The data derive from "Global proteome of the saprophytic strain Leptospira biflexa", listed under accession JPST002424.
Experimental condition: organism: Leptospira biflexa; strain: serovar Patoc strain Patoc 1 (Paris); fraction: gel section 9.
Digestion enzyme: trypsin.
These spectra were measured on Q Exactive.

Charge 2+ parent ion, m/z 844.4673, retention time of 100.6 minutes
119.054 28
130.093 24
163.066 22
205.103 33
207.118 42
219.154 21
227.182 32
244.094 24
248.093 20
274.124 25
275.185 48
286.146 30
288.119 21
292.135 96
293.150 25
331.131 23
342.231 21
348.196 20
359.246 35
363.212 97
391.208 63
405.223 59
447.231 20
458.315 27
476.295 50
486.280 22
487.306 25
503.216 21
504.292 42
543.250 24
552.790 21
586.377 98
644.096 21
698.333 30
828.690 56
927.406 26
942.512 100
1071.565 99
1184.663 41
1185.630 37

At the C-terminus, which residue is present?
Arginine (R).

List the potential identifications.
SFGVLIESGPDAGVALR (99%)

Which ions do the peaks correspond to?
FG internal = 205.103 | a2 = 207.118 | LI internal = 227.182 | DAG internal = 244.094 | b3-H2O = 274.124 | b3 = 292.135 | y3 = 359.246 | a4 = 363.212 | b4 = 391.208 | y4 = 458.315 | a5 = 476.295 | b5-H2O = 486.280 | b5 = 504.292 | y6 = 586.377 | y10 = 942.512 | y11 = 1071.565 | y12 = 1184.663

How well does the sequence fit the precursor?
That is an error of +15.4 ppm, since the calculated m/z is 844.4543.

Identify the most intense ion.
The ion y10 accounts for m/z 942.512: the last 10 residues (SGPDAGVALR), charge 1+.

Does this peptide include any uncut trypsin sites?
No missed cleavages.